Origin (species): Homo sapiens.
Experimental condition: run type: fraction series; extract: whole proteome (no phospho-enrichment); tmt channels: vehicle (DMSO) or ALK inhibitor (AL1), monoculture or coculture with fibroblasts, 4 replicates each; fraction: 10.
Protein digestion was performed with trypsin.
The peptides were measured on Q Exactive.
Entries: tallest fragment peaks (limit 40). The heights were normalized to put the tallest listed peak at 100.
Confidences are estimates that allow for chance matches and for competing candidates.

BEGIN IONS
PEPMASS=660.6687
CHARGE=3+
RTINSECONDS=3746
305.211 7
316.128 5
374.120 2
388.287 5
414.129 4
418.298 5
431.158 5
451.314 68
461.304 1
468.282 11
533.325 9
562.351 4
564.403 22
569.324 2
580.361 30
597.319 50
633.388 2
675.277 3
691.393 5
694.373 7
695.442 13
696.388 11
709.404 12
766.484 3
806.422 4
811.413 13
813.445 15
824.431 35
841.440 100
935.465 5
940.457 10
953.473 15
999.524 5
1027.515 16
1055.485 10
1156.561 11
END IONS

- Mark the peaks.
  tag ion (305.211), internal WE (316.128), internal EDE (374.120), internal WED (431.158), b1 (468.282), y2-H2O (562.351), a2 (569.324), y2 (580.361), b2 (597.319), internal PFWED (675.277), y3-H2O (691.393), b3 (694.373), y3 (709.404), y4-H2O (806.422), a4 (813.445), y4 (824.431), b4 (841.440), y5-H2O (935.465), y5 (953.473), a5 (999.524), b5 (1027.515), b6 (1156.561)

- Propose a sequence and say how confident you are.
  [TMTpro]-YEPFWEDEEK[TMTpro] [very high, 99%]

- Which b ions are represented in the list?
  b1, b2, b3, b4, b5 and b6.

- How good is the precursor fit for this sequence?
  Taking 660.6676 as the calculated m/z, the error equals +1.7 ppm.

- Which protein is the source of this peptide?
  Proteinase-activated receptor 1 (F2R, P25116), residues 52 to 61.